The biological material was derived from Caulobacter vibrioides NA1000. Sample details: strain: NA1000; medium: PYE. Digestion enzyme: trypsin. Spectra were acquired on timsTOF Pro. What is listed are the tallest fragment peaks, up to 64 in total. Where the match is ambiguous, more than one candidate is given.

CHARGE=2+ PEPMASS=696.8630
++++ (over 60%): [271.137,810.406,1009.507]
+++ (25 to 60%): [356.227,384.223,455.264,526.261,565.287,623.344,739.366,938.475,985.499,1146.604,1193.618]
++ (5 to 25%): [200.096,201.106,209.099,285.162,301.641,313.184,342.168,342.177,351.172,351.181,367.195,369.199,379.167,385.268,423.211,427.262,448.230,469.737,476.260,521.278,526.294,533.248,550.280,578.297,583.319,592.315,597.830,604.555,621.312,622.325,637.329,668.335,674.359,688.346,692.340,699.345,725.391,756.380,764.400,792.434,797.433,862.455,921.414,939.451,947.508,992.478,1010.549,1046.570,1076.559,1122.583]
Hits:
#1 AQAIAQAAAAHAAVE | confident
Elemental formula: C59H97N19O20
Precursor error: -3.1 ppm
Matched intensity: 65%
Bonds covered: 10 of 14
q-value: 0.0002
Source protein: Multidrug resistance protein A, efflux pump (CCNA_03830, A0A0H3CCL9)
Position in protein: 192-206
Taxon: Caulobacter vibrioides
Specificity: one end was not made by the enzyme
Order not shown by the fragments: A1-Q2, H11-A13
Peak labels:
271.137: b3
313.184: internal QAI
342.177: internal AQAA
356.227: a4
367.195: b4-NH3
384.223: b4
427.262: a5
455.264: b5
469.737: y10²⁺
526.261: y5
565.287: b13-NH3²⁺
583.319: b6
623.344: b14²⁺
637.329: b7-NH3
668.335: y7
688.346: prec-NH3²⁺
725.391: b8
739.366: y8
810.406: y9
938.475: y10
992.478: y11-NH3
1009.507: y11
1122.583: y12
1146.604: b13
1193.618: y13